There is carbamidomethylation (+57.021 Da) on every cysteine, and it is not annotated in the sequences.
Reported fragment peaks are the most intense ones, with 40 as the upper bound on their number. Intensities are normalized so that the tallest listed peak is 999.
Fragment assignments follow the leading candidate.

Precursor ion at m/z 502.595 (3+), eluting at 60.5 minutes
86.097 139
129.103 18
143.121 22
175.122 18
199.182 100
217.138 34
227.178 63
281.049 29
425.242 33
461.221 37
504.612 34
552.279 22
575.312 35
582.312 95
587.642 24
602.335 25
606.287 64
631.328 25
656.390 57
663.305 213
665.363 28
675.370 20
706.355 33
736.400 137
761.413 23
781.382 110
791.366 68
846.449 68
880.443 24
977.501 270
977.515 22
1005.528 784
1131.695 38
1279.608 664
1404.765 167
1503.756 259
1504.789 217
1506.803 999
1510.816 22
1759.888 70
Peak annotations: 175.122 is y1, 781.382 is y7, 880.443 is y8, 977.501 is y9, 1279.608 is y13, 227.178 is b2, 199.182 is a2, 86.097 is L/I immonium
Proposed peptide: IIGGGMPVGCFGGKR, 90%
Molecular formula: C65H108N20O17S2
Calculated monoisotopic mass: 1504.7643 Da
Matched intensity: 27%
Bonds covered: 5 of 14
Protein: Glutamate-1-semialdehyde 2,1-aminomutase (hemL, Q3K6C0)
Residues: 266-280
Species: Pseudomonas fluorescens
Order not shown by the fragments: G3-M6, G9-K14

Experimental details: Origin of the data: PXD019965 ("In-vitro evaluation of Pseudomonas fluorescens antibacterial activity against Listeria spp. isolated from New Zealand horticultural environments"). The sample was sourced from Pseudomonas fluorescens. Sample conditions: material: cells; medium: BHI broth; time: 24 h growth; extract: whole-cell lysate, tryptic digest. Digestion of the proteins employed trypsin. The instrument used was TripleTOF 6600.